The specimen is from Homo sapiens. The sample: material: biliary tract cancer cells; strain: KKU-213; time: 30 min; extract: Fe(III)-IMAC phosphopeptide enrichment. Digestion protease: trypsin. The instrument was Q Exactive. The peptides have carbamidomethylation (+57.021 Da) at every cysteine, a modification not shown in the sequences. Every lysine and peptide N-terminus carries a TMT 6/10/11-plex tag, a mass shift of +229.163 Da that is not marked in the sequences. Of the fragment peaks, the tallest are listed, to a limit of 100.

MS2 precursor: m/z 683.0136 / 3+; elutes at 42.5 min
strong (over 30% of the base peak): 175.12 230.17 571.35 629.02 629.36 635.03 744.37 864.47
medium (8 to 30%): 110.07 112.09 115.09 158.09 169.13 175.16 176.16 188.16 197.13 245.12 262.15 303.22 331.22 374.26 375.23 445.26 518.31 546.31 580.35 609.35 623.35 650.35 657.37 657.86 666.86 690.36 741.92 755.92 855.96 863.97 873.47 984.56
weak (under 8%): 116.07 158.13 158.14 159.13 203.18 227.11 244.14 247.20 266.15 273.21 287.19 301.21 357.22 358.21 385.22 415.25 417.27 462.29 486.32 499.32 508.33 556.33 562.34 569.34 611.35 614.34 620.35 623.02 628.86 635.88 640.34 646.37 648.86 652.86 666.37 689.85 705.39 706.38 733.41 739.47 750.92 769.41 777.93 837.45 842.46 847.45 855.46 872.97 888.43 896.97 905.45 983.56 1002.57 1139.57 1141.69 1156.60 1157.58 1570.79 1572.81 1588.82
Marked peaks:
- 175.12: y1 +R
- 262.15: y2 +S
- 375.23: y3 +I
- 571.35: y5 +PV
- 508.33: y7²⁺ +KS
- 331.22: b1 +T
- 445.26: b2 +N
- 546.31: b3 +T
- 158.09: y1-NH3
- 244.14: y2-H2O
- 245.12: y2-NH3
- 357.22: y3-H2O
- 358.21: y3-NH3
- 499.32: y7-H2O²⁺
- 1141.69: y9-H3PO4
- 628.86: y10-H3PO4²⁺
- 744.37: b5-CH4SO
- 689.85: b9-H3PO4²⁺
- 303.22: a1
- 417.27: a2
- 518.31: a3
- 650.35: prec-H3PO4³⁺
- 112.09: imm. R-NH3
- 230.17: cleaved tag
Top candidate: TNTM[Oxidation]N[Deamidated]GS[Phospho]KSPVISR
Certainty: very likely
Mods: oxidation on M4, deamidation on N5 and phosphorylation on S7
Calculated monoisotopic mass: 2046.0223 Da
Bonds covered: 8 of 13
From protein: Protein enabled homolog (ENAH, Q8N8S7)
Taxon: Homo sapiens
Order not shown by the fragments: M4-S7, K8-S9, P10-V11